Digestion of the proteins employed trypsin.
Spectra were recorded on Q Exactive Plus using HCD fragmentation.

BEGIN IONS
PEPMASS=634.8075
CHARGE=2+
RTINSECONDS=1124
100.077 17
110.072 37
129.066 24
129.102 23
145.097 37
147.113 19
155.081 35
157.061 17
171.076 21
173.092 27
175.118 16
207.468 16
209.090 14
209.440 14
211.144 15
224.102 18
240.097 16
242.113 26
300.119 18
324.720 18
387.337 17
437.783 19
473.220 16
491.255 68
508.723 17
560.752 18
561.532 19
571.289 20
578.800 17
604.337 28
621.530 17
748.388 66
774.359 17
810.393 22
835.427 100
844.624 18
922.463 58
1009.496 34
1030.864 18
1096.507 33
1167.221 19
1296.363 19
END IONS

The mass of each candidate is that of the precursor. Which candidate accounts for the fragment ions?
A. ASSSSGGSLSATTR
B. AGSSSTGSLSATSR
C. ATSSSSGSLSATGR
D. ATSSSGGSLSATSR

C fits best. Matching the b and y ions to the spectrum gives 1 for A, 2 for B, 9 for C and 6 for D.

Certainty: high, 99%
Assigned peaks:
mz,ion
175.118,y1
491.255,y5
604.337,y6
748.388,y8
835.427,y9
922.463,y10
1009.496,y11
1096.507,y12
173.092,b2
155.081,b2-H2O
242.113,b3-H2O
145.097,a2